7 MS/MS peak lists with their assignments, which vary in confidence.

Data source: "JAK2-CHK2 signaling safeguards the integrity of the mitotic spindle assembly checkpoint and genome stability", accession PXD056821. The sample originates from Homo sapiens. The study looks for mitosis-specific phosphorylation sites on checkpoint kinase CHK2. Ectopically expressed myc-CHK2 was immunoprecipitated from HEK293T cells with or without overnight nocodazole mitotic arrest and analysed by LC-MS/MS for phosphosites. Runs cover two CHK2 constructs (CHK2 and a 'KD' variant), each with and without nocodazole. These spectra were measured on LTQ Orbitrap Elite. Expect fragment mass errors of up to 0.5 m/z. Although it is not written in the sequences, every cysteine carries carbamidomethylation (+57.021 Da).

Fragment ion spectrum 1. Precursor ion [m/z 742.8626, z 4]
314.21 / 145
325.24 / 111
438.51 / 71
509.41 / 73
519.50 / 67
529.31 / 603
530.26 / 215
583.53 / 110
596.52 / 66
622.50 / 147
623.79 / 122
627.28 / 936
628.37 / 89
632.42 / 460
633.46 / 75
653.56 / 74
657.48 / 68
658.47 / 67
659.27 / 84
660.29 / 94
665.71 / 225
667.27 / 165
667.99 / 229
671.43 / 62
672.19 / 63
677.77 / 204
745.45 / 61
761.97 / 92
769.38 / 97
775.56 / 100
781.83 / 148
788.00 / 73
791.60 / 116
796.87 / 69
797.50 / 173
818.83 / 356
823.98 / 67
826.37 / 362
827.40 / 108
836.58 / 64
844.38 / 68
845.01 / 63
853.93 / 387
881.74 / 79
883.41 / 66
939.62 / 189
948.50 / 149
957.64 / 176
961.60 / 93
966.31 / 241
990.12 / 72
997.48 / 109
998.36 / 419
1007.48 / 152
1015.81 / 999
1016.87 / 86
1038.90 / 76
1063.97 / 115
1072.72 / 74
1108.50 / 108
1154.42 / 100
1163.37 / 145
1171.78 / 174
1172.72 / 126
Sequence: KFQDLLSEENESTALPQVLAQPSTS(ph)R (confidence 0.45); or KFQDLLSEENESTALPQVLAQPS(ph)TSR (confidence 0.30); or KFQDLLSEENESTALPQVLAQPST(ph)SR (confidence 0.25)
Precursor neutral mass: 2967.421 Da
What each peak is (top candidate): 530.26 y4+; 627.28 y5+ +P; 314.21 y5++; 826.37 y7+ +AQ; 939.62 y8+ +L; 818.83 y15++; 632.42 b5+; 745.45 b6+ +L; 961.60 b8+ +SE; 667.27 b11++ +ENE; 796.87 b14++ +STA; 966.31 b17++ +LPQ; 1015.81 b18++ +V; 1171.78 b21++ +LAQ; 529.31 y5-H3PO4+; 657.48 y6-H3PO4+; 583.53 y11-H3PO4++; 788.00 b14-H2O++; 628.37 y5+ iso1; 633.46 b5+ iso1; 827.40 y7+ iso1

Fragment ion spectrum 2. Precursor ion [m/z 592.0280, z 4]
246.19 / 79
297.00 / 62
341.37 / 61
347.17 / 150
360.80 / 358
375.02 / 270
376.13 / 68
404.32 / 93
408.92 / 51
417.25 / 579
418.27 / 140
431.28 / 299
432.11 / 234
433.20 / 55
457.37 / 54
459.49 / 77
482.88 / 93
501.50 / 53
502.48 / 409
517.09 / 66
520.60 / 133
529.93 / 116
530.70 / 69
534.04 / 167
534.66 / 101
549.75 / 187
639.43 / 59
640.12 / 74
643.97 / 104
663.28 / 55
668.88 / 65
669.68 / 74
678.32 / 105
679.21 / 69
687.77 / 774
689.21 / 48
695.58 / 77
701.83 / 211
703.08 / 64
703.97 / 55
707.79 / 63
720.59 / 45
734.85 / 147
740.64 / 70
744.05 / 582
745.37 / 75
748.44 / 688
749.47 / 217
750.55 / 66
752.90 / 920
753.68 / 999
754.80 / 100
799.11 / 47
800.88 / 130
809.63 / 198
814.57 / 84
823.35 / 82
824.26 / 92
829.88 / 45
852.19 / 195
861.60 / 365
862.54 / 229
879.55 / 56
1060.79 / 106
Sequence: ALRDEYIMSKT(ph)LGSGACGEVK (confidence 0.55); or ALRDEYIMS(ph)KTLGSGACGEVK (confidence 0.25); or ALRDEYIMSKTLGS(ph)GACGEVK (confidence 0.15)
Precursor neutral mass: 2364.083 Da
What each peak is (top candidate): 246.19 y2+ +VK; 663.28 y6+; 360.80 y7++ +G; 404.32 y8++ +S; 643.97 y12++; 687.77 y13++ +S; 752.90 y14++ +M; 502.48 y14+++; 809.63 y15++ +I; 341.37 b3+ +ALR; 748.44 b6+ +DEY; 861.60 b7+ +I; 431.28 b7++; 520.60 b13+++; 823.35 b14++ +S; 852.19 b15++ +G; 678.32 y13-H2O++; 744.05 y14-H2O++; 814.57 b14-H2O++; 375.02 y3+ or b6++; 1060.79 b19++ or b20-H3PO4++; 749.47 b6+ iso1; 862.54 b7+ iso1

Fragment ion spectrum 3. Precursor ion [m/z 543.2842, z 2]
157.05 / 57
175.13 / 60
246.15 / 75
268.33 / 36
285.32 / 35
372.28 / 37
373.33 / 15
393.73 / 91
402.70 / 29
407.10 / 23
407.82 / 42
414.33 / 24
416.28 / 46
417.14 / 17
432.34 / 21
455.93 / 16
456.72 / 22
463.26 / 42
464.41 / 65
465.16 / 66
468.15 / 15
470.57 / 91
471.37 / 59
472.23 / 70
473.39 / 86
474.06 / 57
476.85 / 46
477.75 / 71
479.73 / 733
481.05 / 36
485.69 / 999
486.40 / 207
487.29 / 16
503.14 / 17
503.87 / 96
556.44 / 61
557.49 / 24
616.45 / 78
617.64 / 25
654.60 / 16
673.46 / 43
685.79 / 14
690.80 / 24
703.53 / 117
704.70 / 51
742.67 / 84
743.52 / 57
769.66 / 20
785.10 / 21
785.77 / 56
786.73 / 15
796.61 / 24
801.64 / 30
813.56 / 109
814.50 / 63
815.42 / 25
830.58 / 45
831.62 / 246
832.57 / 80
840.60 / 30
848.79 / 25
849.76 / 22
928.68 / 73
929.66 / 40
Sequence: no reliable match
Precursor neutral mass: 1084.554 Da

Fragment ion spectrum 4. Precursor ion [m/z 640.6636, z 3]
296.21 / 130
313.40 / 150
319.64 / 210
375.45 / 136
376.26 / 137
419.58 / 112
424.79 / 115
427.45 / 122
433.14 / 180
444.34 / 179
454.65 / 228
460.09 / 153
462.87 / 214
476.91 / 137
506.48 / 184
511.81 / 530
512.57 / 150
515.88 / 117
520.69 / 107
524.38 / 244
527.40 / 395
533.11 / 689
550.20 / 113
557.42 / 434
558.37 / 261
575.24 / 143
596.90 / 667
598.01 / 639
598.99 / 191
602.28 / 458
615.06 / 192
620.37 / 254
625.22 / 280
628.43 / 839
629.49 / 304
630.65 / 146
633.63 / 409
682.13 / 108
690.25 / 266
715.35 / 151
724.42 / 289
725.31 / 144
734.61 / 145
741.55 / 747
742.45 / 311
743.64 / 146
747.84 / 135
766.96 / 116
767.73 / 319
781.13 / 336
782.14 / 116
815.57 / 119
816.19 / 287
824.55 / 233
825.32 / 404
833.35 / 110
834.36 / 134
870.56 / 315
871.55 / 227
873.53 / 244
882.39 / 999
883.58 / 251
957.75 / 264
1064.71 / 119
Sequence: RRPLNNNSEIALS(ph)LSR (confidence 0.90); or RRPLNNNSEIALSLS(ph)R (confidence 0.10)
Theoretical neutral mass: 1918.9738 Da
Precursor neutral mass: 1918.969 Da
What each peak is (top candidate): 882.39 y15++; 313.40 b2+ +RR; 376.26 b6++; 476.91 b8++ +NS; 633.63 b11++ +EIA; 444.34 y4-H3PO4+; 557.42 y5-H3PO4+; 628.43 y6-H3PO4+; 741.55 y7-H3PO4+; 296.21 b2-NH3+; 620.37 b5-NH3+; 724.42 b13-H3PO4++; 781.13 b14-H3PO4++; 824.55 b15-H3PO4++; 690.25 b12++ or y12-H2O++; 873.53 b15++ or y15-H2O++; 629.49 y6-H3PO4+ iso1; 742.45 y7-H3PO4+ iso1

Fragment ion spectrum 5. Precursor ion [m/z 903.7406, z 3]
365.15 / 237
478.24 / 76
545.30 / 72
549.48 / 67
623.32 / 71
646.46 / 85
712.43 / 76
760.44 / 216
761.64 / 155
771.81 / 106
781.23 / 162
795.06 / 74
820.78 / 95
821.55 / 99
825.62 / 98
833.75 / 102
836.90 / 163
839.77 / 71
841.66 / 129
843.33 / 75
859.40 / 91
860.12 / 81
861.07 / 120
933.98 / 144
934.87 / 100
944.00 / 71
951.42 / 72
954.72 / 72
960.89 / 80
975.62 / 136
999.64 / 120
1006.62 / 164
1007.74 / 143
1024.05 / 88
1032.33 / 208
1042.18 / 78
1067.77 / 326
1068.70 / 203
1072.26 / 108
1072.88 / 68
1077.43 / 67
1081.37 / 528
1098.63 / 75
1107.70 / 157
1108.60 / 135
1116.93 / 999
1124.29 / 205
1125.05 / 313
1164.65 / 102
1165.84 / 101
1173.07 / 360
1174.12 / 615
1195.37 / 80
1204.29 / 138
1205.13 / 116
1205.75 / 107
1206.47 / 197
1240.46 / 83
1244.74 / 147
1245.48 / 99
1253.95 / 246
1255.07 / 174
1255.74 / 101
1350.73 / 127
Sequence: NSYIAYIEDHS(ph)GN(deam)GTFVNTELVGK (confidence 0.75); or NSYIAYIEDHSGN(deam)GT(ph)FVNTELVGK (confidence 0.25)
Precursor neutral mass: 2708.200 Da
What each peak is (top candidate): 545.30 y5+; 646.46 y6+ +T; 760.44 y7+ +N; 859.40 y8+ +V; 1006.62 y9+ +F; 1107.70 y10+ +T; 1164.65 y11+ +G; 820.78 y15++; 999.64 y18++ +IED; 1081.37 y19++ +Y; 1116.93 y20++ +A; 1173.07 y21++ +I; 836.90 y22+++ +Y; 365.15 b3+ +NSY; 478.24 b4+ +I; 549.48 b5+ +A; 712.43 b6+ +Y; 825.62 b7+ +I; 954.72 b8+ +E; 1206.47 b10+ +DH; 975.62 b17++; 1204.29 b21++; 1253.95 b22++ +V; 1067.77 y20-H3PO4++; 1124.29 y21-H3PO4++; 1205.75 y22-H3PO4++; 843.33 b15-H2O++; 1098.63 b20-H3PO4++; 1244.74 b22-H2O++; 1032.33 b18++ or y19-H3PO4++; 1108.60 y10+ iso1

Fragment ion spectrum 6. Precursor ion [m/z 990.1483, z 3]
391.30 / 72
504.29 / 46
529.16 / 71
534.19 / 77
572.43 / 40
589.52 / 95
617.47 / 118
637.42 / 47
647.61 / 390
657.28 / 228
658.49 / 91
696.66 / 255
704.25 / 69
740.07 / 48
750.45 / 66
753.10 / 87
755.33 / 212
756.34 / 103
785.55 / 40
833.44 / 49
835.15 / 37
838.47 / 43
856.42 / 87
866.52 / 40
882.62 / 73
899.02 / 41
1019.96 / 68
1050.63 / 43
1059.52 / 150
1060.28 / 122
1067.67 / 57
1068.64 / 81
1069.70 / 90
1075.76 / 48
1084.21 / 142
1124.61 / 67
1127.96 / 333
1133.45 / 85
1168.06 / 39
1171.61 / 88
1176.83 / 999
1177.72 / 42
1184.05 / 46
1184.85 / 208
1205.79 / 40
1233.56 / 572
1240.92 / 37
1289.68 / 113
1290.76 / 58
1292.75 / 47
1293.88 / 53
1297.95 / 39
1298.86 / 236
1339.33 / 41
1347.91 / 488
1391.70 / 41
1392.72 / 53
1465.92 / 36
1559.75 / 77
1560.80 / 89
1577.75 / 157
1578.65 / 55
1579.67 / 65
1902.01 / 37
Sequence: FQDLLSEENESTALPQVLAQPSTS(ph)RK (confidence 0.35); or FQDLLSEENESTALPQVLAQPS(ph)TSRK (confidence 0.35); or FQDLLSEENESTALPQVLAQPST(ph)SRK (confidence 0.25)
Precursor neutral mass: 2967.423 Da
What each peak is (top candidate): 755.33 y6+; 1067.67 y9+ +LAQ; 1391.70 y12+ +PQV; 696.66 y12++; 753.10 y13++ +L; 882.62 y16++ +STA; 1133.45 y20++; 1176.83 y21++ +S; 1233.56 y22++ +L; 1289.68 y23++ +L; 391.30 b3+ +FQD; 504.29 b4+ +L; 617.47 b5+ +L; 833.44 b7+ +SE; 1205.79 b10+ +ENE; 1292.75 b11+ +S; 1577.75 b14+ +TAL; 1902.01 b17+ +PQV; 657.28 y6-H3PO4+; 785.55 y7-H3PO4+; 866.52 y7-NH3+; 856.42 y8-H3PO4+; 1050.63 y9-NH3+; 1293.88 y12-H3PO4+; 647.61 y12-H3PO4++; 1084.21 y20-H3PO4++; 1127.96 y21-H3PO4++; 1184.05 y22-H3PO4++; 1240.92 y23-H3PO4++; 1559.75 b14-H2O+; 1560.80 b14-NH3+; 589.52 a5+; 1059.52 b9-NH3+ or y19-H2O++; 1068.64 y10-H3PO4+ or y19++; 756.34 y6+ iso1; 1578.65 b14+ iso1

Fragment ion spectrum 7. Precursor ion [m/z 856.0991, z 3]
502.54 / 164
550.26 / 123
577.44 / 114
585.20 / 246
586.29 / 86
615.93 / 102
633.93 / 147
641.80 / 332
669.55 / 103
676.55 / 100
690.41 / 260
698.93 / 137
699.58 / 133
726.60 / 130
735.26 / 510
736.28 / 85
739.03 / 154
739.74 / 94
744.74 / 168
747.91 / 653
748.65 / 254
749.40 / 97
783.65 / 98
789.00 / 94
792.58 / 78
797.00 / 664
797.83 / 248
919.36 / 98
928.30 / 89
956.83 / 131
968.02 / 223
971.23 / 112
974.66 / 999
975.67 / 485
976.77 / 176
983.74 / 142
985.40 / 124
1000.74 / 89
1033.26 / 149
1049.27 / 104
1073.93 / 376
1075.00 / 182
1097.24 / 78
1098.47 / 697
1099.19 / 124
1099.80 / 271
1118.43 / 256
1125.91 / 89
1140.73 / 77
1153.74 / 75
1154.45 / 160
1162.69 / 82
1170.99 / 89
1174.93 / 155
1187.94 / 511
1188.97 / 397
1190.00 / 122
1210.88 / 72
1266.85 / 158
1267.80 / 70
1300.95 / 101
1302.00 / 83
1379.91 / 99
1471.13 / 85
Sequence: FAIGS(ph)AREADPALNVETEIEILK (confidence 0.99)
Theoretical neutral mass: 2565.2727 Da
Precursor neutral mass: 2565.275 Da
What each peak is: 502.54 y4+; 744.74 y6+ +EI; 974.66 y8+ +ET; 1073.93 y9+ +V; 1187.94 y10+ +N; 1300.95 y11+ +L; 735.26 y13++ +PA; 792.58 y14++ +D; 1118.43 y20++; 1174.93 y21++ +I; 783.65 b7+; 983.74 b9+ +EA; 1266.85 b12+ +DPA; 633.93 b12++; 1379.91 b13+ +L; 797.00 b15++ +NV; 1033.26 b19++; 1154.45 b21++ +EI; 1125.91 y21-H3PO4++; 1000.74 b10-H3PO4+; 585.20 b12-H3PO4++; 641.80 b13-H3PO4++; 975.67 y8+ iso1; 1075.00 y9+ iso1; 1188.97 y10+ iso1; 1267.80 b12+ iso1; 1302.00 y11+ iso1